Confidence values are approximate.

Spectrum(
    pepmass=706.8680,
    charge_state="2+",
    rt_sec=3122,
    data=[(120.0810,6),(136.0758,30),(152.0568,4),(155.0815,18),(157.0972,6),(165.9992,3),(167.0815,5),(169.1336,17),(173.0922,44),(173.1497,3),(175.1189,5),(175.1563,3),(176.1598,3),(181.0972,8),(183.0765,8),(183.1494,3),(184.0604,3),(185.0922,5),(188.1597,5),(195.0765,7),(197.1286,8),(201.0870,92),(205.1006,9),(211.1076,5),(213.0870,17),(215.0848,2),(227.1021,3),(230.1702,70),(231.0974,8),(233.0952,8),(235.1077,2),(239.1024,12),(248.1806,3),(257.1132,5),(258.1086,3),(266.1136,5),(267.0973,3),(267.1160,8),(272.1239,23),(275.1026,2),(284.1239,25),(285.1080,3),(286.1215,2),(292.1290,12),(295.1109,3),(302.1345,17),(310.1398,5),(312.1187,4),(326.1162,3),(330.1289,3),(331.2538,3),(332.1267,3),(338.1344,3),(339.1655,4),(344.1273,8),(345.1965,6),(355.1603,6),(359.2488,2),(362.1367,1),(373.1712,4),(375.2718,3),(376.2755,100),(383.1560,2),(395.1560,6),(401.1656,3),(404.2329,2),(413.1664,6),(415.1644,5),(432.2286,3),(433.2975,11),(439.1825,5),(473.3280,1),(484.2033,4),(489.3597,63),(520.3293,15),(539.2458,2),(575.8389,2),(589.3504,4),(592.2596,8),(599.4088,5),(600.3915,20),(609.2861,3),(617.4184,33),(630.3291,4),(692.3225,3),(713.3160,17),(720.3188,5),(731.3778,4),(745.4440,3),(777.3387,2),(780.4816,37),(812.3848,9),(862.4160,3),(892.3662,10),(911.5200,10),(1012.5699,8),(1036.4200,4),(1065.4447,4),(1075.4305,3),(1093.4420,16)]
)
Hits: {"AEAETMYQIK(+229.16)": 0.99}
Modified residues: a TMT 6/10/11-plex tag on K10; Molecular formula: C59[13C]4H102N13[15N]O20S; Error: -0.4 ppm; Backbone bonds with an ion: 8 of 9; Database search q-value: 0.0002; Species: Mus musculus; Precursor neutral mass: 1411.721 Da; Order not fixed by the main ion series: A1-E2
Marked peaks: y1 376.2755, y2 489.3597, y3 617.4184, y4 780.4816, y5 911.5200, y6 1012.5699, b2 201.0870, b3 272.1239, b4 401.1656, y1-NH3 359.2488, y3-H2O 599.4088, y3-NH3 600.3915, b2-H2O 183.0765, b4-H2O 383.1560, b5-H2O 484.2033, a2 173.0922, a4 373.1712, int TM-CO 205.1006, int ET-H2O 213.0870, int TM-H2O 215.0848, int ET 231.0974, int TM 233.0952, int MY-CO 267.1160, int AET-H2O 284.1239, int YQ 292.1290, int MY 295.1109, int AET 302.1345, int EAE-H2O 312.1187, int EAE 330.1289, int ETM-H2O 344.1273, int ETM 362.1367, imm(Y) 136.0758, whole tag 230.1702

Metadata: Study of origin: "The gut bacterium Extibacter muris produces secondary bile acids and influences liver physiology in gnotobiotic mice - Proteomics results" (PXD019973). The sample was prepared from Mus musculus. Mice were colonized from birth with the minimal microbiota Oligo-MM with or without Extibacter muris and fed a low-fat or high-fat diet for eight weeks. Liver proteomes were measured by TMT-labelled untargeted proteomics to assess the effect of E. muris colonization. The sample: material: liver. Digestion was done with trypsin. MS instrument: Q Exactive HF.